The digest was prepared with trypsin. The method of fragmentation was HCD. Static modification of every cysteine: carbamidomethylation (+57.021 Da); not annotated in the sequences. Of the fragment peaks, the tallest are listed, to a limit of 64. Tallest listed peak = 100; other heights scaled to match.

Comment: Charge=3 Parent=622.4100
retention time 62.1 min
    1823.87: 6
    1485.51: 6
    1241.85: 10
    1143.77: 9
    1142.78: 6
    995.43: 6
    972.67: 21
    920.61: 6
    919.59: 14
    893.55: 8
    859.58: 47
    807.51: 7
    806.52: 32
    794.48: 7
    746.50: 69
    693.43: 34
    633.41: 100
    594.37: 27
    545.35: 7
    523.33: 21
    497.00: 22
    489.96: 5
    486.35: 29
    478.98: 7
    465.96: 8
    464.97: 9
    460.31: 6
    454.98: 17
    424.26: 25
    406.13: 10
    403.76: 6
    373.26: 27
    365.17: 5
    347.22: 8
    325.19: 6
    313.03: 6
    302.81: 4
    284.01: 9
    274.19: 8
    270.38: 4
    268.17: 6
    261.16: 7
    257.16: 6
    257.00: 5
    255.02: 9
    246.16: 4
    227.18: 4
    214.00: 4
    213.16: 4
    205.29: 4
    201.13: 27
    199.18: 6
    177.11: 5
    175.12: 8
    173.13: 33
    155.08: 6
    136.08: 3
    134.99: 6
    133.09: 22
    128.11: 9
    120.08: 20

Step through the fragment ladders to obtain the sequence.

A neutral mass of 1864.208 Da follows from the precursor at m/z 622.4100 with charge 3+.

y series, C-terminal residue first, counted from water plus a proton (19.018):
y1 175.12: +156.10 = R
y2 274.19: +99.07 = V
y3 373.26: +99.07 = V
y4 486.35: +113.09 = L/I
y5 633.41: +147.06 = F
y6 746.50: +113.09 = L/I
y7 859.58: +113.08 = L/I
y8 972.67: +113.09 = L/I
y10 1142.78: +170.11 = a gap, perhaps A + V, or G + L/I
y11 1241.85: +99.07 = V
From the end of the y ladder to the whole peptide (MH+): 623.37 = an unresolved gap

Reading from the N-terminal end, the b series starts at a proton (1.007):
b2 201.13: +200.12 = a gap, perhaps L/I + S, or T + V
b? 794.48: +593.35 = an unresolved gap
b? 893.55: +99.07 = V

Between the cleavages of b 201.13 and y 1241.85, by the precursor mass: 423.24 = an unresolved gap
Between the cleavages of b 794.48 and y 1142.78, by the precursor mass: 71.04 = A

Combined: <gap 200.12><gap 423.24>VAVLLLFLVVR. These steps give only the mass of each gap. Read L as L or I.

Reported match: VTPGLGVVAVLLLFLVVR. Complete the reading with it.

200.12 = VT (calculated 200.116)
423.24 = PGLGV (calculated 423.248)
Its calculated mass is 1864.191 Da, and the precursor gives 1864.208.

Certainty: 99%
Matched peaks: 633.41 y5; 746.50 y6; 859.58 y7; 173.13 a2; 486.35 y4; 201.13 b2; 373.26 y3; 424.26 int. PGLGV; 972.67 y8; 523.33 int. PGLGVV; 120.08 immonium F; 1241.85 y11; 1143.77 y10 iso1; 175.12 y1; 893.55 b10; 274.19 y2; 261.16 int. LF; 794.48 b9; 1142.78 y10; 268.17 int. PGL; 325.19 int. PGLG; 155.08 int. PG; 199.18 int. LL-CO; 257.16 y2-NH3; 227.18 int. LL; 213.16 int. VL